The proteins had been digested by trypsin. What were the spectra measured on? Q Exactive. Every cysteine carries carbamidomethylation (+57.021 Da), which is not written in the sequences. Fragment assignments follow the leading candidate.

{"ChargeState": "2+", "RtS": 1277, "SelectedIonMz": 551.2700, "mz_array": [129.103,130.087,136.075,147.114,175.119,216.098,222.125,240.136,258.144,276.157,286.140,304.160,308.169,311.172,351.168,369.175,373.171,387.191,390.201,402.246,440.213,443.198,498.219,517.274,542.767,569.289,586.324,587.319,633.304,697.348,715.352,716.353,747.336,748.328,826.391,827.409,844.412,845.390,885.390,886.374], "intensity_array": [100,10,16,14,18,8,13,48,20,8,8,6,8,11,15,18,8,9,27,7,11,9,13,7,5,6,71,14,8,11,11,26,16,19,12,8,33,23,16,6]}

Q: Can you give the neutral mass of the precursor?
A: Result 1100.525 Da; calc: (m/z − 1.00728) × 2.

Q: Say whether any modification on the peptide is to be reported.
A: No, none to report.

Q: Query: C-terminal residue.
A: Lysine (K)

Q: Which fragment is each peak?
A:
m/z 147.114: y1 +K
m/z 276.157: y2 +E
m/z 390.201: y3 +N
m/z 586.324: y5 +PV
m/z 844.412: y7 +EE
m/z 258.144: b2 +EK
m/z 387.191: b3 +E
m/z 826.391: b7
m/z 129.103: y1-H2O
m/z 130.087: y1-NH3
m/z 373.171: y3-NH3
m/z 569.289: y5-NH3
m/z 697.348: y6-H2O
m/z 240.136: b2-H2O
m/z 369.175: b3-H2O
m/z 498.219: b4-H2O
m/z 542.767: precursor-NH3^2
m/z 311.172: int. PVN

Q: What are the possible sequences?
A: EKEEPVNEK
Match probability: 0.90

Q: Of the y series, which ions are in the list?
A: y1, y2, y3, y5 and y7.

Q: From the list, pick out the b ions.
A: b2, b3 and b7.

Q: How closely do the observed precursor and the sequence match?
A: The deviation from the calculated m/z of 551.2748 is -8.6 ppm.